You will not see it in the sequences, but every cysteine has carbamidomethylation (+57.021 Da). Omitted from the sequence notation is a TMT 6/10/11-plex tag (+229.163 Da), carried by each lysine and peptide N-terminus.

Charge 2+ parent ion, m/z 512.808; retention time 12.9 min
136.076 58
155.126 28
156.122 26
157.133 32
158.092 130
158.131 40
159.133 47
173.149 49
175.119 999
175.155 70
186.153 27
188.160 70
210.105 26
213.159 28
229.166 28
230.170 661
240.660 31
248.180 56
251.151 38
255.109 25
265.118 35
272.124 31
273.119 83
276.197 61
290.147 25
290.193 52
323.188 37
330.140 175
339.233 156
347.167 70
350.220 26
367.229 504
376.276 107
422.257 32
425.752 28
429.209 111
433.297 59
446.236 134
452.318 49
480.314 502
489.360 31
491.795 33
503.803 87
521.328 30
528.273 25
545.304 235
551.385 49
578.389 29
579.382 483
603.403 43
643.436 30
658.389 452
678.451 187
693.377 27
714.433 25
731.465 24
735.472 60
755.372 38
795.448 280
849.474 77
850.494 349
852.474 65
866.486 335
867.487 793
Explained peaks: y1-NH3 at 158.092, y1 at 175.119, internal-LV at 213.159, cleaved tag at 230.170, internal-VGD at 272.124, y2-NH3 at 273.119, y2 at 290.147, y3-NH3 at 330.140, a1 at 339.233, y3 at 347.167, b1 at 367.229, b6(2+) at 425.752, y4-NH3 at 429.209, y4 at 446.236, a2 at 452.318, b2 at 480.314, p-H2O(2+) at 503.803, y5-NH3 at 528.273, y5 at 545.304, a3 at 551.385, b3 at 579.382, y6 at 658.389, b4 at 678.451, b5 at 735.472, b6 at 850.494
Rank 1: HLVVGDR
Confidence in the match: secure
Modifications: only the fixed ones
Molecular formula: C42[13C]4H78N13[15N]O12
Share of listed intensity explained: 66%
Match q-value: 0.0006
Protein: Sorbitol dehydrogenase (SDH, Q9FJ95)
Residues: 94-100
Organism: Arabidopsis thaliana

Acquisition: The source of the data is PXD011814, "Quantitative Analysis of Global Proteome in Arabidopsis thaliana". Material from Arabidopsis thaliana was analysed. Sample details: material: seedling. Cleavage enzyme: trypsin. Spectra were acquired by HCD fragmentation; the instrument was Q Exactive.